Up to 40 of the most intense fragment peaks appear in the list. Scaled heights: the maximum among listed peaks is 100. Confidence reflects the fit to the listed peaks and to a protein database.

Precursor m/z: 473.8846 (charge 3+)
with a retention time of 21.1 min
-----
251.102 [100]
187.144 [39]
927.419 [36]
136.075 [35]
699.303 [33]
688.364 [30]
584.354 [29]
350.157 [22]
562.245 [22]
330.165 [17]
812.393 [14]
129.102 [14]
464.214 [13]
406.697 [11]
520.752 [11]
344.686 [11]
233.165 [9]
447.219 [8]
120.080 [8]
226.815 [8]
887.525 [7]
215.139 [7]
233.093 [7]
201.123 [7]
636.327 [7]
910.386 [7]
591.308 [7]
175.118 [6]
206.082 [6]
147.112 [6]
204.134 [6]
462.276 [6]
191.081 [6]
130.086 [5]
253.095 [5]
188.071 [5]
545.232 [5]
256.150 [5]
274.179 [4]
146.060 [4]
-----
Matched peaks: 147.112: y1, 204.134: y2, 447.219: y4, 562.245: y5, 699.303: y6, 350.157: y6++, 812.393: y7, 406.697: y7++, 927.419: y8, 464.214: y8++, 520.752: y9++, 129.102: y1-H2O, 130.086: y1-NH3, 910.386: y8-NH3, 251.102: a2, 187.144: internal TL-CO, 215.139: internal TL, 253.095: internal HD, 330.165: internal TLD, 136.075: imm. Y
Proposed sequence: DYTLDIHDENGK
Probability correct: 99%
Modified residues: none; Precursor mass error: +0.4 ppm; Cleavages seen: 8 of 11; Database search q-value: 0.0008

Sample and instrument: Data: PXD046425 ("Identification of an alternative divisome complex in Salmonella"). The sample under study is from Salmonella enterica subsp. enterica serovar Typhimurium str. SL1344. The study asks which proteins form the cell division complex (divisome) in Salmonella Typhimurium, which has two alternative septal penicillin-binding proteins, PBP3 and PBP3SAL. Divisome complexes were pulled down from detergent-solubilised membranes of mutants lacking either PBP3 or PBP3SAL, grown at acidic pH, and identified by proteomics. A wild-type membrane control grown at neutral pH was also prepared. Sample conditions: strain: SL1344; material: membrane protein pull-down; genotype: deletion of PBP3SAL; medium: LB pH 4.6; time: mid-exponential phase; extract: NP-40 solubilised membrane proteins. Digested with trypsin. For these measurements the instrument was Orbitrap Exploris 240.